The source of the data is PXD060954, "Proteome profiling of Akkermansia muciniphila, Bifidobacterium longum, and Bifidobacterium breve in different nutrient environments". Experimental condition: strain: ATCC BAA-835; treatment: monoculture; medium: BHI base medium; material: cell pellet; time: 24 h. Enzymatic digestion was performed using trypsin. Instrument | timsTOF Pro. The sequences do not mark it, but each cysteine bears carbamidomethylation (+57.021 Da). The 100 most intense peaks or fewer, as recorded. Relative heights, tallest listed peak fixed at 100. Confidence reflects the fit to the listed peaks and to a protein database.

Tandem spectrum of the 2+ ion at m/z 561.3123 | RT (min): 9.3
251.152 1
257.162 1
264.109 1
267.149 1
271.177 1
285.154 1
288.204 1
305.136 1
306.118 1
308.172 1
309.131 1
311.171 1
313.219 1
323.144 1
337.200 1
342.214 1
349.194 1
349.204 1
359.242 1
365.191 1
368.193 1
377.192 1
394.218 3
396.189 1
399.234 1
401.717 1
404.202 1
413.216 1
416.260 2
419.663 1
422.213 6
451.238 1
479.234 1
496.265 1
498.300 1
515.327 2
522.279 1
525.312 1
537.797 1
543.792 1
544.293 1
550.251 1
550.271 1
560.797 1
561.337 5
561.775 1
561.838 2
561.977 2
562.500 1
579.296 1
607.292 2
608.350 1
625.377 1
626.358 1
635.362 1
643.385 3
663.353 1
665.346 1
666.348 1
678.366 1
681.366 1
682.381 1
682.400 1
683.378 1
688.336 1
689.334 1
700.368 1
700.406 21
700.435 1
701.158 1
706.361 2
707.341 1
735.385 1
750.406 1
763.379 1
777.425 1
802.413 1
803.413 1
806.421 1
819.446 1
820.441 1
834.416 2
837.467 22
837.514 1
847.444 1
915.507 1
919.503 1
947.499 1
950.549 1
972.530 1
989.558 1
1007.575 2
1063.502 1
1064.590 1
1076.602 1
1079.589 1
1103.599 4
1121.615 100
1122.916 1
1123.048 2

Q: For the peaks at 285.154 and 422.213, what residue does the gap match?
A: The gap amounts to 137.059; the matching residue is histidine (H) at residue mass 137.059.

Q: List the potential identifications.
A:
  GGGIHGQVGAIR (0.99)

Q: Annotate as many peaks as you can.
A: 1121.62 [prec], 837.47 [y8], 700.41 [y7], 422.21 [b5], 394.22 [a5], 643.39 [y6], 416.26 [y4], 515.33 [y5], 607.29 [b7], 706.36 [b8], 1007.58 [y10], 834.42 [b10], 479.23 [b6], 950.55 [y9], 257.16 [a4], 1064.59 [y11], 820.44 [y8-NH3], 683.38 [y7-NH3], 451.24 [a6], 947.50 [b11], 763.38 [b9], 323.14 [int(HGQ)], 579.30 [a7], 678.37 [a8], 271.18 [y2-NH3], 399.23 [y4-NH3], 285.15 [b4], 404.20 [b5-H2O], 359.24 [y3], 342.21 [y3-NH3], 626.36 [y6-NH3], 288.20 [y2], 498.30 [y5-NH3], 735.39 [a9], 806.42 [a10], 365.19 [int(GGIH)], 308.17 [int(GIH)], 919.50 [a11]